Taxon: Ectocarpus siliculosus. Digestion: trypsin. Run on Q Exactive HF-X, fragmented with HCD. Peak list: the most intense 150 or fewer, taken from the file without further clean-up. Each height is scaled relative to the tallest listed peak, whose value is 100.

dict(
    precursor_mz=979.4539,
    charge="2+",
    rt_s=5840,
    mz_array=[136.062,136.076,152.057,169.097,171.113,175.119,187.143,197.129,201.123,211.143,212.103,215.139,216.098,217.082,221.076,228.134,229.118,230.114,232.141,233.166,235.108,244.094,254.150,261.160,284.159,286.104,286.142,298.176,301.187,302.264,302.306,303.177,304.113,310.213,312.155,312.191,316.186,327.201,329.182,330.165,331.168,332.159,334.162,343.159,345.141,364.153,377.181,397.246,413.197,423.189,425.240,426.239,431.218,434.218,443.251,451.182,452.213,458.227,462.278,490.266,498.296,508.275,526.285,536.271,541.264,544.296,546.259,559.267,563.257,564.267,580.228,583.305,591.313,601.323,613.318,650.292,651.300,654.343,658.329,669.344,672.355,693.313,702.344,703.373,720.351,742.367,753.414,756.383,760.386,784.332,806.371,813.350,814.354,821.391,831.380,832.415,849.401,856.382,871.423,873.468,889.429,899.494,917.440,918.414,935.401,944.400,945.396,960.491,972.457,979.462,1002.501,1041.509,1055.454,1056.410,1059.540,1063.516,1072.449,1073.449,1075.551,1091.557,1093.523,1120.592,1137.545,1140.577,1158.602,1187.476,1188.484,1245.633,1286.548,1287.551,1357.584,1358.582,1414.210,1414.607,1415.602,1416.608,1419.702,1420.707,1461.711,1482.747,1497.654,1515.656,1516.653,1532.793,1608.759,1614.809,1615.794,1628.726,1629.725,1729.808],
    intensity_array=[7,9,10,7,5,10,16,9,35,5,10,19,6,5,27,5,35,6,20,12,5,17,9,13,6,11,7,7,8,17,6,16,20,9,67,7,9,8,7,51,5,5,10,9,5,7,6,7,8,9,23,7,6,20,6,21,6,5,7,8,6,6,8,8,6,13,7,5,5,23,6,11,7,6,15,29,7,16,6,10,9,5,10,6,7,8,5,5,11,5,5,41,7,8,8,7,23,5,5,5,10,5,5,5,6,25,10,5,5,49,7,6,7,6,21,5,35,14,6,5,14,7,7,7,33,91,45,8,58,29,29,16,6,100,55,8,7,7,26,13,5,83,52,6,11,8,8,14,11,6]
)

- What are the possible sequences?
  DLTLTGAVDQMYSEMAGR (prob. 0.99)

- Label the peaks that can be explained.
  136.076 Imm-Y
171.113 internal-AV
175.119 y1
187.143 internal-LT-CO
197.129 internal-LT-H2O
201.123 a2
212.103 internal-TGA-H2O
215.139 internal-LT
216.098 internal-DQ-CO
217.082 internal-SE
228.134 internal-GAV
229.118 b2
230.114 internal-TGA
232.141 y2
244.094 internal-DQ
286.142 internal-AVD
298.176 internal-TLT-H2O
303.177 y3
312.155 b3-H2O
316.186 internal-TLT
329.182 internal-TGAV
330.165 b3
331.168 b3 isotope
343.159 internal-VDQ
425.240 b4-H2O
434.218 y4
443.251 b4
526.285 b5-H2O
544.296 b5
563.257 y5
583.305 b6-H2O
601.323 b6
650.292 y6
651.300 y6 isotope
654.343 b7-H2O
672.355 b7
753.414 b8-H2O
806.371 y15-NH3++
813.350 y7
814.354 y7 isotope
856.382 y16-H2O++
944.400 y8
945.396 y8 isotope
1072.449 y9
1073.449 y9 isotope
1187.476 y10
1188.484 y10 isotope
1286.548 y11
1287.551 y11 isotope
1357.584 y12
1358.582 y12 isotope
1414.607 y13
1415.602 y13 isotope
1416.608 y13 2nd isotope
1497.654 y14-H2O
1515.656 y14
1516.653 y14 isotope
1628.726 y15
1629.725 y15 isotope
1729.808 y16

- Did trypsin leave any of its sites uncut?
  There are none.

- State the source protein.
  Ribosomal protein L18 (Esi_0321_0011, D8LL36), residues 157 to 174.

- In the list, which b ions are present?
  b2, b3, b4, b5, b6 and b7.